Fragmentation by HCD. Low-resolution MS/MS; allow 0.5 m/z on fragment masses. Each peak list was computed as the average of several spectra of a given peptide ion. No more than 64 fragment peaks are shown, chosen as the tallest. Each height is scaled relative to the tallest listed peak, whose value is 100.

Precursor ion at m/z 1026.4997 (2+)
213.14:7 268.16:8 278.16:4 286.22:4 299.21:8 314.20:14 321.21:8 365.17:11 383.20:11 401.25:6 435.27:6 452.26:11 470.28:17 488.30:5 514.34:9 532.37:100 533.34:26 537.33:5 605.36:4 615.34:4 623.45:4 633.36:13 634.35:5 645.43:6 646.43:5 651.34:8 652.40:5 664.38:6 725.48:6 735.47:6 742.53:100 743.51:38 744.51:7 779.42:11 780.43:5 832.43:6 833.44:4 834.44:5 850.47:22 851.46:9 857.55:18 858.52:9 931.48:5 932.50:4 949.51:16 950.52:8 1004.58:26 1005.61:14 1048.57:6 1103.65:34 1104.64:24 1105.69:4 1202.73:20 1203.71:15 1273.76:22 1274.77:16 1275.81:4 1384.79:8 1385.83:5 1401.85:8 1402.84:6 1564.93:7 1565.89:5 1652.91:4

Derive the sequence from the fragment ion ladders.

The precursor appears at m/z 1026.4997 with charge 2+; its neutral mass is 2050.985 Da.

Take water plus a proton (19.018) as the start and read the y series from the C-terminus:
y 321.21: +302.19 = unidentified residues
y 435.27: +114.06 = N
y 532.37: +97.10 = P
y 645.43: +113.06 = L/I
y 742.53: +97.10 = P
y 857.55: +115.02 = D
y 1004.58: +147.03 = F
y 1103.65: +99.07 = V
y 1202.73: +99.08 = V
y 1273.76: +71.03 = A
y 1401.85: +128.09 = K/Q
y 1564.93: +163.08 = Y
The gap from the last y ion to the whole peptide (MH+) is 487.06, which corresponds to unidentified residues

b series, N-terminal end first, starting from the mass of a proton (1.007):
b2 213.14: +212.13 = a gap (could be D + P, or L/I + V, in either order)
b3 314.20: +101.06 = T
b4 401.25: +87.05 = S
b5 488.30: +87.05 = S
b6 651.34: +163.04 = Y
b7 779.42: +128.08 = K/Q
b8 850.47: +71.05 = A
b9 949.51: +99.04 = V
b10 1048.57: +99.06 = V

These steps get as far as [212.13]TSSY(K/Q)AVVFDPLPN[302.19], leaving the gaps open. Each L may be isoleucine.

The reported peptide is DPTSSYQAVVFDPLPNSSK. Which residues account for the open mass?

DP accounts for the 212.13 gap (calc. 212.080).
SSK accounts for the 302.19 gap (calc. 302.159).
The whole peptide comes to 2050.985 Da, against 2050.985 measured.

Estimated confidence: 99%
Fragment assignments:
213.14,b2
286.22,a3
314.20,b3
321.21,y3
383.20,b4-H2O
401.25,b4
435.27,y4
470.28,b5-H2O
488.30,b5
514.34,y5-H2O
532.37,y5
533.34,y5+i
623.45,a6
633.36,b6-H2O
645.43,y6
651.34,b6
725.48,y7-NH3
742.53,y7
743.51,y7+i
779.42,b7
780.43,b7+i
832.43,b8-H2O
850.47,b8
851.46,b8+i
857.55,y8
858.52,y8+i
931.48,b9-H2O
949.51,b9
950.52,b9+i
1004.58,y9
1005.61,y9+i
1048.57,b10
1103.65,y10
1104.64,y10+i
1202.73,y11
1203.71,y11+i
1273.76,y12
1274.77,y12+i
1384.79,y13-NH3
1385.83,y13-NH3+i
1401.85,y13
1402.84,y13+i
1564.93,y14
1565.89,y14+i